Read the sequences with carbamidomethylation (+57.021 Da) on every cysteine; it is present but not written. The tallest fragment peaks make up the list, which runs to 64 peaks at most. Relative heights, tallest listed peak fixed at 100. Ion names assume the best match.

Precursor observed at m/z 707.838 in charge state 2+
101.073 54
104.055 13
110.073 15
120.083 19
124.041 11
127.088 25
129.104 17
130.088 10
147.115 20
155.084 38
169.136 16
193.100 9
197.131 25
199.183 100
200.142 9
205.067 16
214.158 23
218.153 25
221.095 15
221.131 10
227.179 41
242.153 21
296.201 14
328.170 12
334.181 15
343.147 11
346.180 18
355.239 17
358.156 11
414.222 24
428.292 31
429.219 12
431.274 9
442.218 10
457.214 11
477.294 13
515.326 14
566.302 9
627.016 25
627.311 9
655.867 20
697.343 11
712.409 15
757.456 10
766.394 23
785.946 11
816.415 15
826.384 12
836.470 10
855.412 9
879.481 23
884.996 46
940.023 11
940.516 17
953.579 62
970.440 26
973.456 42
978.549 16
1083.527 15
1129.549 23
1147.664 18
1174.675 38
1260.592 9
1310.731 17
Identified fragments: y1 = 147.115, y2 = 218.153, y5 = 566.302, y6 = 697.343, y7 = 826.384, y8 = 973.456, y10 = 1129.549, y11 = 1260.592, b2 = 155.084, b4 = 343.147, b5 = 442.218, y1-H2O = 129.104, y1-NH3 = 130.088, y2-H2O = 200.142, a2 = 127.088, a5 = 414.222, imm. M = 104.055, imm. F = 120.083
Peptide: GPMGVFEMSNFAK
Confidence: 99%
Runners-up: nothing close
Modifications: none
Molecular formula: C63H95N15O18S2
Species: Carnobacterium divergens
Residues whose order the peaks leave open: G1-P2, S9-F11

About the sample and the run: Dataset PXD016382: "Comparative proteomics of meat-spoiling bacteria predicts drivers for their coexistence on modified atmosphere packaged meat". The sample: material: bacterial cells; medium: meat simulation medium; time: exponential growth phase. Protease for the digest: trypsin. The spectra come from Q Exactive HF-X, and fragmentation was by HCD.